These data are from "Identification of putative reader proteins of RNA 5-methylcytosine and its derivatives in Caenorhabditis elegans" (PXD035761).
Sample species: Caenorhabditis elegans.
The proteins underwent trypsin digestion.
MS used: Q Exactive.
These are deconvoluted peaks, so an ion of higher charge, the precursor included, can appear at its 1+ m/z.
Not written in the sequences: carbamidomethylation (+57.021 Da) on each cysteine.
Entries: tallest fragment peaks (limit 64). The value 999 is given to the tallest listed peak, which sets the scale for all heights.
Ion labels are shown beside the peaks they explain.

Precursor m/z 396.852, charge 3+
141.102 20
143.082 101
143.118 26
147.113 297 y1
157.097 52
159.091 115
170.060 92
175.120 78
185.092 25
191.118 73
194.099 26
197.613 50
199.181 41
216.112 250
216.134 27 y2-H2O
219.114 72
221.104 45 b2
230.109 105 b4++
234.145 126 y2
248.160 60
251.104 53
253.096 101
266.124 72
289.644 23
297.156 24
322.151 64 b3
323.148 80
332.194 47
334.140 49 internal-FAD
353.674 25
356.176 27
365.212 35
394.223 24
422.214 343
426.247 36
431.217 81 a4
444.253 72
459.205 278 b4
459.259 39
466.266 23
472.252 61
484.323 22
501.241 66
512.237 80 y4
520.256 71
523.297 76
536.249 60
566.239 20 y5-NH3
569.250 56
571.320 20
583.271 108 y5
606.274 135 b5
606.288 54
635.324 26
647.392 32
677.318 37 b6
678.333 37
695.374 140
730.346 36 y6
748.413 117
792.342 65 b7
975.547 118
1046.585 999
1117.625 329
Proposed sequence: [Delta:H(2)C(2)]-HGTHFADYSK
Reliability: highly likely, 85%
Close rivals: something unlisted - less likely, 15%
Matched intensity: 26%; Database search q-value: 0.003; From protein: AMPK1_CBM domain-containing protein (CELE_F46H5.7, H2L049); Precursor neutral mass: 1187.534 Da